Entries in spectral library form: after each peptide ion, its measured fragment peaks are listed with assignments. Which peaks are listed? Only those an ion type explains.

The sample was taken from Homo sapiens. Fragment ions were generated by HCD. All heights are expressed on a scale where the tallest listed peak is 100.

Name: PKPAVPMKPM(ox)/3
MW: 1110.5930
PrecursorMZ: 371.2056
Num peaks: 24
153.10 15 b3-H2O(2+)
166.05 10 y1
199.11 12 y2-CH4SO
226.16 25 b2
245.10 42 y2-H2O
247.16 9 b5(2+)
263.11 100 y2
268.17 27 PAV internal
278.15 37 y5-CH4SO(2+)
297.19 9 KPA internal
310.15 100 y5(2+)
327.20 8 y3-CH4SO
357.20 14 PMK internal
366.25 5 a4
373.19 32 y3-H2O
391.20 22 y3
394.25 11 b4
396.26 19 KPAV internal
458.25 6 y4-CH4SO
465.32 8 a5
493.31 9 b5
522.24 33 y4
555.30 17 y5-CH4SO
619.30 76 y5
Confidence: 95%